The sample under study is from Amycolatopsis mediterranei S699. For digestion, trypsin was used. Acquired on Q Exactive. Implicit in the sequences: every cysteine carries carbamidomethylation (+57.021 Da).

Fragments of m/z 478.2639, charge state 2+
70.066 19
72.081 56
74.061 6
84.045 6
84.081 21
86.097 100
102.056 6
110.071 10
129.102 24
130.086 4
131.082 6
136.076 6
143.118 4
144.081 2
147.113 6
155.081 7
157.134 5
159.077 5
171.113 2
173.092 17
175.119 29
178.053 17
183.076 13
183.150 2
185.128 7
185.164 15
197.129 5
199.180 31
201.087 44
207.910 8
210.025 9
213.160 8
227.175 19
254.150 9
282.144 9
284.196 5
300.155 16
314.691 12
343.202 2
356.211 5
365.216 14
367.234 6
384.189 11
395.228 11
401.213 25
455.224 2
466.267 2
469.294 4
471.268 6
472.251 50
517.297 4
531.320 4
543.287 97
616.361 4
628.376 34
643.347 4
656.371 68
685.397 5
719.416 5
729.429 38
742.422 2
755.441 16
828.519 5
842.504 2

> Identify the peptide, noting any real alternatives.
  EAVLAAPER [0.99]

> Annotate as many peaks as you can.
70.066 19 imm. P
72.081 56 imm. V
74.061 6 none
84.045 6 imm. E-H2O
84.081 21 none
86.097 100 imm. L/I
102.056 6 a1
110.071 10 none
129.102 24 none
130.086 4 none
131.082 6 none
136.076 6 none
143.118 4 AV-CO internal
144.081 2 none
147.113 6 none
155.081 7 none
157.134 5 LA-CO internal
159.077 5 none
171.113 2 AV internal
173.092 17 a2
175.119 29 y1
178.053 17 none
183.076 13 b2-H2O
183.150 2 none
185.128 7 LA internal
185.164 15 VL-CO internal
197.129 5 none
199.180 31 none
201.087 44 b2
207.910 8 none
210.025 9 none
213.160 8 VL internal
227.175 19 none
254.150 9 none
282.144 9 b3-H2O
284.196 5 AVL internal
300.155 16 b3
314.691 12 none
343.202 2 none
356.211 5 none
365.216 14 none
367.234 6 none
384.189 11 y3-NH3
395.228 11 b4-H2O
401.213 25 y3
455.224 2 y4-NH3
466.267 2 b5-H2O
469.294 4 none
471.268 6 none
472.251 50 y4
517.297 4 none
531.320 4 none
543.287 97 y5
616.361 4 none
628.376 34 none
643.347 4 none
656.371 68 y6
685.397 5 none
719.416 5 none
729.429 38 none
742.422 2 none
755.441 16 y7
828.519 5 none
842.504 2 none

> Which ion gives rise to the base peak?
m/z 86.097 corresponds to imm. L/I, i.e. the immonium ion of leucine or isoleucine.

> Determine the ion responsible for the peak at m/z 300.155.
The signal at m/z 300.155 corresponds to b3, namely the first 3 residues (EAV), charge 1+.

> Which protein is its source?
Cytochrome P450 (RAM_06750, A0A9R0NSI6), residues 262 to 270.

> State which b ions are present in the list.
b2 and b3.